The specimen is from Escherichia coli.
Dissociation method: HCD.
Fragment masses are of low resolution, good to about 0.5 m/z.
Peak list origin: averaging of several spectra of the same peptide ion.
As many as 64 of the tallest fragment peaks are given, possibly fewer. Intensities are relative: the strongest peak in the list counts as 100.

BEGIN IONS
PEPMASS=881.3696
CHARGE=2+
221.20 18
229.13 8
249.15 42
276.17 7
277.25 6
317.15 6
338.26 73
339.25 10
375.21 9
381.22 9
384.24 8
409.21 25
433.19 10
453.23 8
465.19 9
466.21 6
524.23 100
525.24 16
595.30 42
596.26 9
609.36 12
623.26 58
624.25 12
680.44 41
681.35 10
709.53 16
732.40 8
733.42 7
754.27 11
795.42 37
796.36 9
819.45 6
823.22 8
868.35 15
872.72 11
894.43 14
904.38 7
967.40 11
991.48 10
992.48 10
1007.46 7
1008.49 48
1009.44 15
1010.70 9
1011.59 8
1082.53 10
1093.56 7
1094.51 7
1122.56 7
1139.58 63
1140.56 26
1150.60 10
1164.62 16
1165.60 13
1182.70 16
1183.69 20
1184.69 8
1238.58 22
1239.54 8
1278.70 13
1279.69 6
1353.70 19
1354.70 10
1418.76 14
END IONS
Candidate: Q(pyro)HC(cam)DVMNVDAGVDYR, probability 0.99
Formula: C72H108N22O26S2; Theoretical neutral mass: 1760.7247 Da; Matched intensity: 73%; Cleavages seen: 11 of 14; Protein: Cell division protein ZapE (zapE, P64612); Protein positions: 200-214; Taxon: Escherichia coli; Order taken from the database: Q1-H2, G11-V12, Y14-R15
Ion assignments: b4 = 524.23 | y2 = 338.26 | y10 = 1139.58 | b5 = 623.26 | y9 = 1008.49 | a5 = 595.30 | b2 = 249.15 | y6 = 680.44 | y7 = 795.42 | y10 isotope = 1140.56 | b3 = 409.21 | y11 = 1238.58 | y12 = 1353.70 | a2 = 221.20 | b4 isotope = 525.24 | b7 = 868.35 | y9 isotope = 1009.44 | y8 = 894.43 | y5 = 609.36 | b5 isotope = 624.25 | b6 = 754.27 | b8 = 967.40 | precursor-H2O++ = 872.72 | b9 = 1082.53 | y9-NH3 = 991.48 | y12 isotope = 1354.70 | y6 isotope = 681.35 | y7 isotope = 796.36 | a3 = 381.22 | y3 = 453.23 | y11 isotope = 1239.54 | y10-NH3 = 1122.56